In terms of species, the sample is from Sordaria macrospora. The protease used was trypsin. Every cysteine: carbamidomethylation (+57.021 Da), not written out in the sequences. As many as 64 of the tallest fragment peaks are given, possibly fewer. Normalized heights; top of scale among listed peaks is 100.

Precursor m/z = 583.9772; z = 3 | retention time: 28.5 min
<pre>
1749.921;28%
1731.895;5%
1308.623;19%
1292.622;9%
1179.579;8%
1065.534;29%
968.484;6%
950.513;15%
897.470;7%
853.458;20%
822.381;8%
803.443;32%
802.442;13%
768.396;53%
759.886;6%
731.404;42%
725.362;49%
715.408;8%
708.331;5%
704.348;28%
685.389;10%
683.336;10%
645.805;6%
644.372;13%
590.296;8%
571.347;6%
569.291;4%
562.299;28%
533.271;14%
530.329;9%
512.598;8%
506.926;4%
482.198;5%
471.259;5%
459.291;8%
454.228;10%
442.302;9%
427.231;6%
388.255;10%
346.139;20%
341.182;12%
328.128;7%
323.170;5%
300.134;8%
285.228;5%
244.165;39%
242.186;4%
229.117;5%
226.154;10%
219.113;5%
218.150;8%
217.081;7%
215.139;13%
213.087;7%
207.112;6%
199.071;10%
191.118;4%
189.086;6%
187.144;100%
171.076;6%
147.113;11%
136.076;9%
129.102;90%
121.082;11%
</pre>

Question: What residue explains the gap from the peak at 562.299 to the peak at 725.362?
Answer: The match is tyrosine (Y): gap 163.063, residue mass 163.063.

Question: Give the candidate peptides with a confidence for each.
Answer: TLKVENPDKYGFNPK
Chance of being right: 99%

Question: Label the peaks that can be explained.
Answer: 187.14 is a2, 129.10 is y1-H2O, 768.40 is y13²⁺, 725.36 is y6, 244.17 is y2, 1065.53 is y9, 704.35 is y12²⁺, 562.30 is y5, 1749.92 is precursor, 853.46 is y7, 1308.62 is y11, 533.27 is y9²⁺, 215.14 is b2, 341.18 is y3-NH3, 147.11 is y1, 685.39 is b6, 226.15 is y2-H2O, 442.30 is b4, 136.08 is imm Y, 590.30 is y10²⁺, 1179.58 is y10, 512.60 is y13³⁺, 213.09 is internal PD, 897.47 is b8, 968.48 is y8, 759.89 is y13-NH3²⁺, 571.35 is b5, 427.23 is y7²⁺, 645.81 is y11-H2O²⁺, 229.12 is internal VE, 708.33 is y6-NH3, 471.26 is internal KVEN, 242.19 is internal LK
Probable co-eluting peptide: ESFASNAAGLAK/2 at m/z 583.29, with 217.08 is b2, 218.15 is y2, 388.26 is y4, 459.29 is y5, 530.33 is y6, 644.37 is y7, 731.40 is y8, 802.44 is y9